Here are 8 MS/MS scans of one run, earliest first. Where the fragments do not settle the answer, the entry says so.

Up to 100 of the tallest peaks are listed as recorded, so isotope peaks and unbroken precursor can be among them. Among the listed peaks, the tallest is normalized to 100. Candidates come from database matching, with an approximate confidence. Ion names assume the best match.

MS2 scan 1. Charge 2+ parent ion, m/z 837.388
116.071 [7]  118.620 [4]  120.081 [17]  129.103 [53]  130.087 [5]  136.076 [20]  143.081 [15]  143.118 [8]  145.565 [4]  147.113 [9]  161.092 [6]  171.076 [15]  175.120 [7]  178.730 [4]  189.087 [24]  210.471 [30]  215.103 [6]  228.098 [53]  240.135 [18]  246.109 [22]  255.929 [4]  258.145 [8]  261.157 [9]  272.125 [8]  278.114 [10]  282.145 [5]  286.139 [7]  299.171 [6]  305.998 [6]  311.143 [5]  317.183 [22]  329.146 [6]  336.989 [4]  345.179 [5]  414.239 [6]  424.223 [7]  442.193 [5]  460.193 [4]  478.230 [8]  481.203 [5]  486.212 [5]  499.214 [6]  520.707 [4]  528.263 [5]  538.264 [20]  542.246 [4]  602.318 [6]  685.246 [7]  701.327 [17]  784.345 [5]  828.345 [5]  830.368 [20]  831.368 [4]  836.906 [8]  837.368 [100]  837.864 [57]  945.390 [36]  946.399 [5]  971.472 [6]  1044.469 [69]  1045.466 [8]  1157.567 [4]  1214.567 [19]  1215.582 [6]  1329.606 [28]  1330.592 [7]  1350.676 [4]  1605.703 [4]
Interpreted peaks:
- 147.113: y1 +K
- 261.157: y2 +N
- 424.223: y3 +Y
- 538.264: y4 +N
- 701.327: y5 +Y
- 830.368: y6 +E
- 945.390: y7 +D
- 1044.469: y8 +V
- 1157.567: y9 +I
- 1214.567: y10 +G
- 1329.606: y11 +N[Deamidated]
- 189.087: b2 +ST
- 246.109: b3 +G
- 345.179: b4 +V
- 129.103: y1-H2O
- 130.087: y1-NH3
- 171.076: b2-H2O
- 228.098: b3-H2O
- 442.193: b5-H2O
- 499.214: b6-H2O
- 161.092: a2
- 317.183: a4
- 215.103: internal VN[Deamidated]
- 240.135: internal TGV-H2O
- 258.145: internal TGV
- 272.125: internal GVN[Deamidated]
- 278.114: internal YN
- 286.139: internal N[Deamidated]GI
- 329.146: internal GVN[Deamidated]G
- 136.076: imm. Y
- 831.368: y6 13C
- 946.399: y7 13C
- 1045.466: y8 13C
Possible identities:
#1 STGVN[Deamidated]GIVDEYNYNK 90%
Chemical formula: C72H108N18O28
Calculated monoisotopic mass: 1672.7580 Da
Observed mass: 1672.761 Da

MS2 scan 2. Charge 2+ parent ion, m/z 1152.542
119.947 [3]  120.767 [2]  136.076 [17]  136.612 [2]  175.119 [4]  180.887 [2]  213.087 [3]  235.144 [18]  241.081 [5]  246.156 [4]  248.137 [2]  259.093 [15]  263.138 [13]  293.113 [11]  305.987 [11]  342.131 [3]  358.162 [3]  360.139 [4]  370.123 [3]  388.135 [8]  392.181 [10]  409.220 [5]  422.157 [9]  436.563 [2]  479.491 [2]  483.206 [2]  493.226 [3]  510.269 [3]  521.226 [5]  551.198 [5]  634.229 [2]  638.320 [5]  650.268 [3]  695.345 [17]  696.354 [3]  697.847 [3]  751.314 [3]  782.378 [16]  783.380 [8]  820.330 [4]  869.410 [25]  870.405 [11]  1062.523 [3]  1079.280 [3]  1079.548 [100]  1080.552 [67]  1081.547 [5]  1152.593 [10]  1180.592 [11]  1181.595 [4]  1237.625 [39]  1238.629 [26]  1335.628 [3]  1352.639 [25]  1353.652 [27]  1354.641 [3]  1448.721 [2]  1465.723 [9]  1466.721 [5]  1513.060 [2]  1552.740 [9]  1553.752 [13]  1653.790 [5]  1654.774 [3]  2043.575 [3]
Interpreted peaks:
- 175.119: y1 +R
- 246.156: y2 +A
- 409.220: y3 +Y
- 510.269: y4 +T
- 638.320: y6 +GA
- 695.345: y7 +G
- 782.378: y8 +S
- 869.410: y9 +S
- 1079.548: y11 +PL
- 1180.592: y12 +T
- 1237.625: y13 +G
- 1352.639: y14 +D
- 1465.723: y15 +L
- 1552.740: y16 +S
- 1653.790: y17 +T
- 263.138: b2 +VY
- 392.181: b3 +E
- 521.226: b4 +E
- 650.268: b5 +E
- 751.314: b6 +T
- 1062.523: y11-NH3
- 1335.628: y14-NH3
- 1448.721: y15-NH3
- 820.330: b7-H2O
- 235.144: a2
- 493.226: a4
- 241.081: internal EE-H2O
- 259.093: internal EE
- 293.113: internal YE
- 342.131: internal EET-H2O
- 360.139: internal EET
- 370.123: internal EEE-H2O
- 388.135: internal EEE
- 422.157: internal YEE
- 551.198: internal YEEE
- 136.076: imm. Y
- 696.354: y7 13C
- 783.380: y8 13C
- 1080.552: y11 13C
- 1081.547: y11 13C2
- 1181.595: y12 13C
- 1238.629: y13 13C
- 1353.652: y14 13C
- 1466.721: y15 13C
- 1553.752: y16 13C
Possible identities:
#1 VYEEETSLDGTPLSSGGATYAR picked at isotope +1 99%
Chemical formula: C98H151N25O39
Calculated monoisotopic mass: 2302.0601 Da
Species: Clostridioides difficile
Observed mass: 2303.069 Da (M+1 peak)

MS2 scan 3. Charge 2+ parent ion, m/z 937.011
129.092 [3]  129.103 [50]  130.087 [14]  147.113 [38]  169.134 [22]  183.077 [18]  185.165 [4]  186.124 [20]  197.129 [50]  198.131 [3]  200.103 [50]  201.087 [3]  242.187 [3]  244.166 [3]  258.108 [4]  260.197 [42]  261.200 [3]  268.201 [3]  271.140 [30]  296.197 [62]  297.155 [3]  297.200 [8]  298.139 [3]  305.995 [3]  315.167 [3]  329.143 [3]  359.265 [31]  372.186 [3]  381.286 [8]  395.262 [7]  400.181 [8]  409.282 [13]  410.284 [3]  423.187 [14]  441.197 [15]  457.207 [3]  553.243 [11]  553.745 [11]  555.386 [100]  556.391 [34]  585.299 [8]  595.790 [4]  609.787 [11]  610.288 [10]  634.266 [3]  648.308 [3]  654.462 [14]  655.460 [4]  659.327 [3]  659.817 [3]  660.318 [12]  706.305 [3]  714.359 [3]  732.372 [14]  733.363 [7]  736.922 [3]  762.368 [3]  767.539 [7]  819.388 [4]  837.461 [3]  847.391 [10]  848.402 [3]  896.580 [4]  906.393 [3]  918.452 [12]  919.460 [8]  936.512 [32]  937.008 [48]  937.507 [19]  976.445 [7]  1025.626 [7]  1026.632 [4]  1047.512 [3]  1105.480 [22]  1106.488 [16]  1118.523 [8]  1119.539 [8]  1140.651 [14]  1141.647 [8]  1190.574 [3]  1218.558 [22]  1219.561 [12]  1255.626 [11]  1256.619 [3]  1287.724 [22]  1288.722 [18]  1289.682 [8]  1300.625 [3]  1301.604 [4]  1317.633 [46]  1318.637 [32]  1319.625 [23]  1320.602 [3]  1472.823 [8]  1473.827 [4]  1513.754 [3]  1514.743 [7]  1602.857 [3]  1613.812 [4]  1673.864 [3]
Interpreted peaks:
- 147.113: y1 +K
- 260.197: y2 +I
- 359.265: y3 +V
- 555.386: y5 +PV
- 654.462: y6 +V
- 767.539: y7 +I
- 896.580: y8 +E
- 1025.626: y9 +E
- 1140.651: y10 +D
- 1287.724: y11 +F
- 1472.823: y13 +GK
- 736.922: y13²⁺
- 200.103: b2 +AQ
- 271.140: b3 +A
- 400.181: b4 +E
- 457.207: b5 +G
- 585.299: b6 +K
- 732.372: b7 +F
- 847.391: b8 +D
- 976.445: b9 +E
- 1105.480: b10 +E
- 553.243: b10²⁺
- 1218.558: b11 +I
- 609.787: b11²⁺
- 1317.633: b12 +V
- 659.327: b12²⁺
- 1513.754: b14 +PV
- 129.103: y1-H2O
- 130.087: y1-NH3
- 242.187: y2-H2O
- 183.077: b2-NH3
- 714.359: b7-H2O
- 372.186: a4
- 1190.574: a11
- 936.512: p²⁺
- 169.134: internal VP-CO
- 186.124: internal GK
- 197.129: internal VP
- 201.087: internal AE
- 258.108: internal AEG
- 296.197: internal VPV
- 297.155: internal EGK-H2O
- 315.167: internal EGK
- 329.143: internal QAE
- 409.282: internal IVPV
- 198.131: internal VP 13C
- 261.200: y2 13C
- 297.200: internal VPV 13C
- 410.284: internal IVPV 13C
- 553.745: b10²⁺ 13C
- 556.391: y5 13C
- 610.288: b11²⁺ 13C
- 655.460: y6 13C
- 937.008: p²⁺ 13C
- 937.507: p²⁺ 13C2
- 1026.632: y9 13C
- 1106.488: b10 13C
- 1141.647: y10 13C
- 1219.561: b11 13C
- 1288.722: y11 13C
- 1318.637: b12 13C
- 1473.827: y13 13C
Possible identities:
#1 AQAEGKFDEEIVPVVIK picked at isotope +1 99%
Chemical formula: C85H138N20O27
Calculated monoisotopic mass: 1871.0040 Da
Species: Clostridioides difficile
Observed mass: 1872.007 Da (M+1 peak)

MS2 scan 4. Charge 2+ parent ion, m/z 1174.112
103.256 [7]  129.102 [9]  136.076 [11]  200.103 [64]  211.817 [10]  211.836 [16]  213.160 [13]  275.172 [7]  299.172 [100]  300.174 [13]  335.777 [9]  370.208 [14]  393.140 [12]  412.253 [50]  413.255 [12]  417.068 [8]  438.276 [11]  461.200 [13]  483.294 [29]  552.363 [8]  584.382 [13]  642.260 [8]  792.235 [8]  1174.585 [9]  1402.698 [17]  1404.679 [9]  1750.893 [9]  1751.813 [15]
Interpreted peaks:
- 275.172: y2 +QK
- 584.382: y5 +PIV
- 200.103: b2 +AQ
- 299.172: b3 +V
- 412.253: b4 +L
- 129.102: y1-H2O
- 213.160: internal VL
- 136.076: imm. Y
- 300.174: b3 13C
- 413.255: b4 13C
Possible identities:
#1 AQVLIAPAMNTNMYENPIVQK picked at isotope +2 85%
#2 something unlisted 15%
Chemical formula: C103H169N27O31S2
Calculated monoisotopic mass: 2344.1919 Da
Species: Clostridioides difficile
Observed mass: 2346.209 Da (M+2 peak)

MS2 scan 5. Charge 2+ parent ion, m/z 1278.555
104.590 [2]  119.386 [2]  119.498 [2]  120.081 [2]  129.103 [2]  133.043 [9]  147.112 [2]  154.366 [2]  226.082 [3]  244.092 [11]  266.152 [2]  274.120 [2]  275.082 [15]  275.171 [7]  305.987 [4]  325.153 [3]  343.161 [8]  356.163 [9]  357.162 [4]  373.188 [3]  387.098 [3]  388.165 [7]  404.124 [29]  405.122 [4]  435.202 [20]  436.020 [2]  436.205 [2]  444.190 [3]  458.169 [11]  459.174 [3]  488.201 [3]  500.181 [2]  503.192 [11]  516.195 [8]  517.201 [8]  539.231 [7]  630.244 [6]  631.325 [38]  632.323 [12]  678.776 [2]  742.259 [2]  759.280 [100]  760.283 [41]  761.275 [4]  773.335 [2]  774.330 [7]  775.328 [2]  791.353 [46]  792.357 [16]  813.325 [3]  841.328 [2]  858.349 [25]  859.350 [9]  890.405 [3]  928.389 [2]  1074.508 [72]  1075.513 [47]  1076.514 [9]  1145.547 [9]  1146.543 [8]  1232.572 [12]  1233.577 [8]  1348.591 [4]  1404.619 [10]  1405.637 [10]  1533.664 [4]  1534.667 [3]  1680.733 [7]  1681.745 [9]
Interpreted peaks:
- 147.112: y1 +K
- 275.171: y3 +GA
- 435.202: y4 +C[Carbamidomethyl]
- 631.325: y6 +PV
- 791.353: y7 +C[Carbamidomethyl]
- 1074.508: y10 +PSV
- 1145.547: y11 +A
- 1232.572: y12 +S
- 1404.619: y14 +GD
- 1533.664: y15 +E
- 1680.733: y16 +F
- 373.188: b3 +C[Carbamidomethyl]VI
- 129.103: y1-H2O
- 774.330: y7-NH3
- 630.244: b5-NH3
- 759.280: b6-NH3
- 858.349: b7-NH3
- 133.043: a1
- 226.082: internal NE-H2O
- 244.092: internal NE
- 274.120: internal IC[Carbamidomethyl]
- 275.082: internal C[Carbamidomethyl]N
- 325.153: internal NEV-H2O
- 343.161: internal NEV
- 357.162: internal VC[Carbamidomethyl]P
- 388.165: internal IC[Carbamidomethyl]N
- 404.124: internal C[Carbamidomethyl]NE
- 444.190: internal PSVC[Carbamidomethyl]
- 503.192: internal C[Carbamidomethyl]NEV
- 120.081: imm. F
- 436.205: y4 13C
- 632.323: y6 13C
- 760.283: b6-NH3 13C
- 775.328: y7-NH3 13C
- 792.357: y7 13C
- 859.350: b7-NH3 13C
- 1075.513: y10 13C
- 1076.514: y10 13C2
- 1146.543: y11 13C
- 1233.577: y12 13C
- 1534.667: y15 13C
- 1681.745: y16 13C
Possible identities:
#1 C[Carbamidomethyl]VIC[Carbamidomethyl]NEVFEGDSAPSVC[Carbamidomethyl]PVC[Carbamidomethyl]GAK picked at isotope +1 98%
Chemical formula: C105H167N29O37S4
Calculated monoisotopic mass: 2554.0961 Da
Species: Clostridioides difficile
Observed mass: 2555.095 Da (M+1 peak)

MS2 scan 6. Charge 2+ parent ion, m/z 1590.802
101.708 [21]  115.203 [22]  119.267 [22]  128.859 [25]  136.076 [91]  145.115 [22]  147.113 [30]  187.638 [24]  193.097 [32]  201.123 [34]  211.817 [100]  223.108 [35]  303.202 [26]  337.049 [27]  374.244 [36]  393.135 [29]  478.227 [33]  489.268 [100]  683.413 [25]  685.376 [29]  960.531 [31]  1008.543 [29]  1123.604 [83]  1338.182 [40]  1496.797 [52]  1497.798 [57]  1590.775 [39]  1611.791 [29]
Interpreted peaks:
- 147.113: y1 +K
- 303.202: y3 +GV
- 374.244: y4 +A
- 489.268: y5 +D
- 960.531: y9
- 1123.604: y10 +Y
- 1496.797: y13 +PYI
- 393.135: b4
- 193.097: a2
- 201.123: internal IS
- 136.076: imm. Y
- 1497.798: y13 13C
Possible identities:
#1 GYDGISIQQTNYIDNPYIYETLKDAGVK picked at isotope +2 75%
#2 GYDGISIQQTNYIDN[Deamidated]PYIYETLKDAGVK picked at isotope +1 5%
#3 something unlisted 20%
Observed mass: 3179.589 Da (M+2 peak)

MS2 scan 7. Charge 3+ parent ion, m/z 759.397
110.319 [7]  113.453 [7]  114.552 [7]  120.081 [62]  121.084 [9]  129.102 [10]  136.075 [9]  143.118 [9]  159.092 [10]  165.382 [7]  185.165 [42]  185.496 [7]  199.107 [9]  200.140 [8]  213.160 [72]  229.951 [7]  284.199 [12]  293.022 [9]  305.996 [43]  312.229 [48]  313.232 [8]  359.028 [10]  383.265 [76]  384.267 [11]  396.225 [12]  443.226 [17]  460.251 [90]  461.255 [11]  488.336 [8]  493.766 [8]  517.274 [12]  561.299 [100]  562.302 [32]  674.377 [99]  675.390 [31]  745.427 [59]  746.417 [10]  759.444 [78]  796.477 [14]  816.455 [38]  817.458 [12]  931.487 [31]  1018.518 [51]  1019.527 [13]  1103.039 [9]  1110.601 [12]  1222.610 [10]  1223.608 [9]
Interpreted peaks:
- 460.251: y4
- 561.299: y5 +T
- 674.377: y6 +L
- 745.427: y7 +A
- 816.455: y8 +A
- 931.487: y9 +D
- 1018.518: y10 +S
- 1222.610: y12 +GF
- 213.160: b2 +VI
- 312.229: b3 +V
- 383.265: b4 +A
- 796.477: b8
- 1110.601: b12
- 443.226: y4-NH3
- 185.165: a2
- 199.107: internal TP
- 284.199: internal IVA
- 120.081: imm. F
- 159.092: imm. W
- 121.084: imm. F 13C
- 313.232: b3 13C
- 384.267: b4 13C
- 461.255: y4 13C
- 562.302: y5 13C
- 817.458: y8 13C
- 1019.527: y10 13C
- 1223.608: y12 13C
Possible identities:
#1 VIVAIGGWGAEGFSDAALTPTSR picked at isotope +1 99%
Chemical formula: C102H159N27O32
Calculated monoisotopic mass: 2274.1644 Da
Species: Clostridioides difficile
Observed mass: 2275.169 Da (M+1 peak)

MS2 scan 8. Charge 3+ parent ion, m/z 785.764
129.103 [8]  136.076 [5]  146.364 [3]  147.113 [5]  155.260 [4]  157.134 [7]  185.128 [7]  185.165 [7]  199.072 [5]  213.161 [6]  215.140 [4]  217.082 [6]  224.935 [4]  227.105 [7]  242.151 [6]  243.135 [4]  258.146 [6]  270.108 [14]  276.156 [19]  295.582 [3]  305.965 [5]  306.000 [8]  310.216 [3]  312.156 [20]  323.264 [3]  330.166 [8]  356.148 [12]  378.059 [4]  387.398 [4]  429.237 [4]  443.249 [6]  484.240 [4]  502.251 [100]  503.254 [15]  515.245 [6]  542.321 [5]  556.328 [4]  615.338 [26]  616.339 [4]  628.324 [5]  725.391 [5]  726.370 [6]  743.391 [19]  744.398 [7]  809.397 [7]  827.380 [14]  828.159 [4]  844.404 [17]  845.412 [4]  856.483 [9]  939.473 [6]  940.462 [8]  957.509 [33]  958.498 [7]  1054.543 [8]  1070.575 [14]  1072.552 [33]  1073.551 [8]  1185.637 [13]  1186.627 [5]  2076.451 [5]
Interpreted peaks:
- 147.113: y1 +K
- 276.156: y2 +E
- 502.251: y4 +PE
- 615.338: y5 +L
- 743.391: y6 +Q
- 856.483: y7 +I
- 1072.552: y9 +DT
- 1185.637: y10 +L
- 185.128: b2 +IA
- 515.245: b5 +NSE
- 628.324: b6 +I
- 844.404: b8 +SE
- 1070.575: b10 +LI
- 129.103: y1-H2O
- 258.146: y2-H2O
- 484.240: y4-H2O
- 725.391: y6-H2O
- 726.370: y6-NH3
- 1054.543: y9-H2O
- 827.380: b8-NH3
- 939.473: b9-H2O
- 940.462: b9-NH3
- 157.134: a2
- 185.165: internal IV-CO
- 199.072: internal SE-H2O
- 213.161: internal IV
- 215.140: internal TI
- 217.082: internal SE
- 242.151: internal IQ
- 243.135: internal EI
- 312.156: internal SEI-H2O
- 330.166: internal SEI
- 356.148: internal PEE
- 429.237: internal VLDT
- 443.249: internal ISEL
- 503.254: y4 13C
- 616.339: y5 13C
- 744.398: y6 13C
- 845.412: b8 13C
- 1073.551: y9 13C
Possible identities:
#1 IANSEISELIVLDTIQLPEEK picked at isotope +1 99%
Chemical formula: C104H176N24O37
Calculated monoisotopic mass: 2353.2628 Da
Species: Clostridioides difficile
Observed mass: 2354.270 Da (M+1 peak)

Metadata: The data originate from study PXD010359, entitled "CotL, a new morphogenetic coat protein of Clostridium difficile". Taxonomy: Clostridioides difficile 630. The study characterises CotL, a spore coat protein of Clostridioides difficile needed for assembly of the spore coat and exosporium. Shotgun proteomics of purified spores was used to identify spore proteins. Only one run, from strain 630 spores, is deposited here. Sample details: strain: 630; material: spores; extract: total spore proteins, urea 8 M. Enzyme: trypsin. Tandem mass spectra were obtained on Q Exactive HF by means of HCD fragmentation.